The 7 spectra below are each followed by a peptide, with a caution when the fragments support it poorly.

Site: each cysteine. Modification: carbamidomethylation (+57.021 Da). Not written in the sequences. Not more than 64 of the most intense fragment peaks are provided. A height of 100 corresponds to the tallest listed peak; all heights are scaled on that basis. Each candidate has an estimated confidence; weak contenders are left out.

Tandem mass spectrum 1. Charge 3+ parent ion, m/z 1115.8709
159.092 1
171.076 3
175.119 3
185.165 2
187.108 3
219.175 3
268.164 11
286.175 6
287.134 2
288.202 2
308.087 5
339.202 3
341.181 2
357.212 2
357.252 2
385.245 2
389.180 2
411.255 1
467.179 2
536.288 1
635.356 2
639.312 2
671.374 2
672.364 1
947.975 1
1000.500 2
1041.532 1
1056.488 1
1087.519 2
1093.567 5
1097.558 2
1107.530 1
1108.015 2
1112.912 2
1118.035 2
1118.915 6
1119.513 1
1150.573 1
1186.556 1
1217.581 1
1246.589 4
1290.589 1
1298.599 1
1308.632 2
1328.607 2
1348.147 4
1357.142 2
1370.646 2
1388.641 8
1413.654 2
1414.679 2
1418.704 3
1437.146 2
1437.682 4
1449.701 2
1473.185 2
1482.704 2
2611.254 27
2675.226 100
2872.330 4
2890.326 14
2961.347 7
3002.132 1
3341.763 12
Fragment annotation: 175.12 y1 | 187.11 b2 | 268.16 b3-H2O | 286.18 b3 | 287.13 int. ANT | 341.18 int. SGPV | 357.21 int. SVVA | 357.25 a4 | 385.25 b4 | 389.18 int. YQP | 671.37 b7 | 1093.57 y8 | 1119.51 y17++ | 1217.58 y19++ | 1388.64 y23++ | 1437.15 y24-NH3++ | 2675.23 y22 | 2872.33 y24-H2O | 2890.33 y24 | 2961.35 y25
Call: VSVVANTPSGPVEAFDFDEYQPEM[Oxidation]LE[Methyl]K[Methyl]FR [15%]; alternatively VSVVANTPSGPVEAFDFDEYQPE[Methyl]M[Oxidation]LEK[Methyl]FR [15%]; alternatively VSVVANTPSGPVEAFDFDEYQPE[Methyl]M[Oxidation]LE[Methyl]KFR [5%]; alternatively something else [65%]
Observed mass: 3344.591 Da

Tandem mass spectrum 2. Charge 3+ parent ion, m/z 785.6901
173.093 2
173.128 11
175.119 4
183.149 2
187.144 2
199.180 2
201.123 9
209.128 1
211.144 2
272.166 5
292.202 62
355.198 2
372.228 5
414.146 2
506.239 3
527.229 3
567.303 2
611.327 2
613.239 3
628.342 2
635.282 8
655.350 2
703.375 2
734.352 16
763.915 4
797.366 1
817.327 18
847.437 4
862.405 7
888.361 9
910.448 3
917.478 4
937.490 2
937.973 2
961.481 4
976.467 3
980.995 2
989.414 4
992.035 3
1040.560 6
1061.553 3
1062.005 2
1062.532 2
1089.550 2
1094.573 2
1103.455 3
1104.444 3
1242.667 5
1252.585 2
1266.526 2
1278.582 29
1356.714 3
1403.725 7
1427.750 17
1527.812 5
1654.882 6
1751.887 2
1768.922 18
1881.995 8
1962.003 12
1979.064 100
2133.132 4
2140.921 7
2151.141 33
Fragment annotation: 175.12 y1 | 187.14 a2 | 613.24 y4 | 734.35 b12++ | 817.33 y6 | 888.36 y7 | 976.47 b8 | 989.41 y8 | 1061.55 a9 | 1089.55 b9 | 1103.46 y9 | 1252.59 b10 | 1266.53 y10 | 2140.92 y17
Call: LTGECLK[Methyl]CIYNTAGFYCDR [30%]; alternatively LTGE[Methyl]CLKCIYNTAGFYCDR [10%]; alternatively something else [60%]
Observed mass: 2354.048 Da

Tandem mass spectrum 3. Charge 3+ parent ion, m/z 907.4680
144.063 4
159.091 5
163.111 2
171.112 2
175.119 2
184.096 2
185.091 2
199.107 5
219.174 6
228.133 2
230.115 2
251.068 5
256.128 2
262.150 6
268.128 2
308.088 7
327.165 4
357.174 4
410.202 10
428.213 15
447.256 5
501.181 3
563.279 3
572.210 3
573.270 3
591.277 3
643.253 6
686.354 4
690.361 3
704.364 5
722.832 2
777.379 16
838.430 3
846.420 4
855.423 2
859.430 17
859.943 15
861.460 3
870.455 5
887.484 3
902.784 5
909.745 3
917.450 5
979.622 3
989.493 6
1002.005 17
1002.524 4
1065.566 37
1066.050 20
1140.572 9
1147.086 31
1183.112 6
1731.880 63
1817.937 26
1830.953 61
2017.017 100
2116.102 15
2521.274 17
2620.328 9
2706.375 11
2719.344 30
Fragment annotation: 159.09 Imm-W | 171.11 a2 | 175.12 y1 | 185.09 int. PS | 199.11 b2 | 230.12 int. SAA | 256.13 int. PSA | 268.13 b3-H2O | 327.17 int. PSAA | 357.17 b4 | 410.20 b5-H2O | 428.21 b5 | 563.28 a6 | 573.27 b6-H2O | 591.28 b6 | 686.35 b7-H2O | 704.36 b7 | 870.46 y8-NH3 | 887.48 y8 | 917.45 b18++ | 989.49 b9 | 1065.57 y20++ | 1147.09 y21++ | 1731.88 y17 | 1830.95 y18 | 2017.02 y19
Call: TPSAAYLWVGTGASEAEK[Methyl]TGAQELLR [25%]; alternatively TPSAAYLWVGTGASEAE[Methyl]KTGAQELLR [10%]; alternatively TPSAAYLWVGTGASE[Methyl]AEKTGAQELLR [5%]; alternatively something else [60%]
Observed mass: 2719.382 Da

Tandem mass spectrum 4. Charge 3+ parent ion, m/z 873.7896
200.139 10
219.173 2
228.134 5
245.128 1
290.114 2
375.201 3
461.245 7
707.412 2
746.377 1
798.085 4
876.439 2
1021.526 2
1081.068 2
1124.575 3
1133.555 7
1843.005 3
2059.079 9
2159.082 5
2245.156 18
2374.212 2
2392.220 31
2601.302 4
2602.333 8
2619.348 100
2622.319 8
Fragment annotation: 200.14 a2 | 228.13 b2 | 375.20 b3 | 461.25 y4 | 707.41 y12++ | 1021.53 y18-NH3++ | 1843.01 y16 | 2059.08 y18 | 2245.16 y19 | 2374.21 y20-H2O | 2392.22 y20 | 2619.35 p
Call: NIFWTDSNLDRIEVAK[Dimethyl]LDGTQR [30%]; alternatively NIFWTDSNLDR[Dimethyl]IEVAKLDGTQR [5%]; alternatively something else [65%]
Observed mass: 2618.347 Da

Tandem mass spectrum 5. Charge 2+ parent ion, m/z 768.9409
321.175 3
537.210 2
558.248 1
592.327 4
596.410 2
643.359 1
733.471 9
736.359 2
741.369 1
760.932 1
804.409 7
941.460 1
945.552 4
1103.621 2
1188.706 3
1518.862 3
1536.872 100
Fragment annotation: 321.18 y3 | 592.33 y6 | 596.41 b5 | 643.36 b12-H2O++ | 733.47 b6 | 804.41 y8 | 941.46 y9 | 945.55 b8 | 1103.62 b10 | 1536.87 p
Call: VLK[Dimethyl]QVHPDTGISSK [35%]; alternatively something else [65%]
Observed mass: 1535.867 Da

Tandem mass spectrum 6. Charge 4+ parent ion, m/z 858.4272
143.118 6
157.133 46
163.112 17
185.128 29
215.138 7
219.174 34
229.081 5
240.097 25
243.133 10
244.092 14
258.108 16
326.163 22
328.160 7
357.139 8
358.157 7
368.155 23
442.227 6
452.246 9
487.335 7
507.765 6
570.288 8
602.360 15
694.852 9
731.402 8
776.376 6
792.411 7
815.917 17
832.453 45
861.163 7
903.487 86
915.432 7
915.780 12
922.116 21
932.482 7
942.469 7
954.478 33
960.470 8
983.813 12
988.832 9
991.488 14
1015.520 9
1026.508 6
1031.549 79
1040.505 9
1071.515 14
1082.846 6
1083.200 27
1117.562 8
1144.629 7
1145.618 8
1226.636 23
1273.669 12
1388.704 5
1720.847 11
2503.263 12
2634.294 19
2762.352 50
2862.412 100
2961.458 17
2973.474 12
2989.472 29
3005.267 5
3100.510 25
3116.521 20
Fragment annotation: 157.13 a2 | 185.13 b2 | 215.14 int. LE-CO | 240.10 int. EQ-H2O | 243.13 int. LE | 258.11 int. EQ | 442.23 b4 | 452.25 y8++ | 487.34 y4 | 507.77 y9-NH3++ | 570.29 b5 | 602.36 y5 | 694.85 y12++ | 731.40 y6 | 815.92 y14++ | 832.45 y7 | 903.49 y8 | 954.48 y24+++ | 1031.55 y9 | 1082.85 y27+++ | 1144.63 y10 | 1273.67 y11 | 1388.70 y12 | 2762.35 y23 | 2989.47 y25 | 3100.51 y26-NH3
Call: ALEQQVEEMK[Methyl]TQLEELEDELQATEDAKLR [35%]; alternatively ALEQQVE[Methyl]EMKTQLEELEDELQATEDAKLR [15%]; alternatively ALEQQVEE[Methyl]MKTQLEELEDELQATEDAKLR [10%]; alternatively ALEQQVEEMKTQLE[Methyl]ELEDELQATEDAKLR [10%]; alternatively something else [30%]
Observed mass: 3429.680 Da

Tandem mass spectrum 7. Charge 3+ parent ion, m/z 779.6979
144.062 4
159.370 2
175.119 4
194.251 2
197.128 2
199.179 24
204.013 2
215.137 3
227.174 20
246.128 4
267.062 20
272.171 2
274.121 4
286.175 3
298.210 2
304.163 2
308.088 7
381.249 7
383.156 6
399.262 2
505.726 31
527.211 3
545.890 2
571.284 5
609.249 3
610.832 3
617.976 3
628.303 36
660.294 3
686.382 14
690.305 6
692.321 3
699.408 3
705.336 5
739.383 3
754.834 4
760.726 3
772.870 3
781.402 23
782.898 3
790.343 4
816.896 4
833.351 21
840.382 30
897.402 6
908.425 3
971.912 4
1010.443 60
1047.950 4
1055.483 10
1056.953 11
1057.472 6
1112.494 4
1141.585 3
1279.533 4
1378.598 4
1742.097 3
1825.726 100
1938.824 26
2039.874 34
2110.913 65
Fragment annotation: 175.12 y1 | 197.13 int. TL-H2O | 199.18 a2 | 215.14 int. TL | 227.17 b2 | 246.13 int. LC-CO | 272.17 y2 | 274.12 int. LC | 286.18 int. LAT | 298.21 b3 | 381.25 b4-H2O | 399.26 b4 | 833.35 y14++ | 1112.49 y19++ | 1279.53 y10 | 1378.60 y11 | 1825.73 y15 | 1938.82 y16 | 2039.87 y17 | 2110.91 y18
Call: LLATLCSAEVCQCAEGK[Methyl]CPR [65%]; alternatively LLATLCSAEVCQCAE[Methyl]GKCPR [20%]
Observed mass: 2336.072 Da

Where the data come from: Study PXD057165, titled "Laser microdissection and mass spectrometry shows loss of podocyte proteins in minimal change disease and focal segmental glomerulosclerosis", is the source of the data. Source organism: Homo sapiens. Proteolysis: trypsin. Mass spectrometer: Q Exactive.